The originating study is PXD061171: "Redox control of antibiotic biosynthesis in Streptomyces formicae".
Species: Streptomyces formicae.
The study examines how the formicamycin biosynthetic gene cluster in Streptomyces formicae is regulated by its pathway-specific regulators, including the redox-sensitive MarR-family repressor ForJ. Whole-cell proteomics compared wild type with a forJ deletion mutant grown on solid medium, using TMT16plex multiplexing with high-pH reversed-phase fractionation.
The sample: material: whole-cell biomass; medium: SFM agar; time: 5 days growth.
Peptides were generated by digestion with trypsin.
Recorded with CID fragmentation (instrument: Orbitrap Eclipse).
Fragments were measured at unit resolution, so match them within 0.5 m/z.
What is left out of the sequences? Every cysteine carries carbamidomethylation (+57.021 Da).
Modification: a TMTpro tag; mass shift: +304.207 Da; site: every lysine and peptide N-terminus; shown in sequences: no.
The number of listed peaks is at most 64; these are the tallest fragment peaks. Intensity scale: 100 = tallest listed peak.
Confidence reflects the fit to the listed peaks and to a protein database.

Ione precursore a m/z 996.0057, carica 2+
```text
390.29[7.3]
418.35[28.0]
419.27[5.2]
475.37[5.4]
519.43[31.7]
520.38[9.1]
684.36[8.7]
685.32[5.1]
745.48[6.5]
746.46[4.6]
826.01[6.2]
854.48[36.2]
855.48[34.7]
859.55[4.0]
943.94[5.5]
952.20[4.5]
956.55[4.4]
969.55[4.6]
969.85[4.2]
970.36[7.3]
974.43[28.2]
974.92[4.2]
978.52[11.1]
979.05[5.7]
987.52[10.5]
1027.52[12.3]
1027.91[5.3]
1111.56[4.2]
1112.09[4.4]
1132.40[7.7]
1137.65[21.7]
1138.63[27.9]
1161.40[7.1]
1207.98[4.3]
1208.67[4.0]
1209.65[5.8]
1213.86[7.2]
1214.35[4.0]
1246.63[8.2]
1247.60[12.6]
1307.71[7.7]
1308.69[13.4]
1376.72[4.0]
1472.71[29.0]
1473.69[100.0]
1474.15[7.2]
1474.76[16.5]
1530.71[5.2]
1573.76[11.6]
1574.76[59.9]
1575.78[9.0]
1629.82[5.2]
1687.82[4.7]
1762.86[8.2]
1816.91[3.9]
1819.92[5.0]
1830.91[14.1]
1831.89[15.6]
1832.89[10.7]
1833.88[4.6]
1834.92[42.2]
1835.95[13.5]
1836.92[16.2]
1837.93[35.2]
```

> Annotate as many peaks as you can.
684.36 [y6] | 854.48 [y8] | 969.55 [y9] | 1246.63 [y11] | 1472.71 [y13] | 1573.76 [y14] | 418.35 [b1] | 519.43 [b2] | 745.48 [b4] | 859.55 [b5] | 1137.65 [b7] | 1208.67 [b8] | 1307.71 [b9] | 1816.91 [b14] | 1376.72 [b10-H2O] | 390.29 [a1] | 1687.82 [a13] | 419.27 [b1 isotope] | 520.38 [b2 isotope] | 685.32 [y6 isotope]

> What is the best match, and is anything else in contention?
LTPENYDAVSYASTR
Assignment confidence: 99%

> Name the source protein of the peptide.
PNPLA domain-containing protein (KY5_6746c, A0A291QJW7), residues 168 to 182.

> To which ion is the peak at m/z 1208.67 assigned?
Identity of m/z 1208.67: b8 - the first 8 residues (LTPENYDA), charge 1+.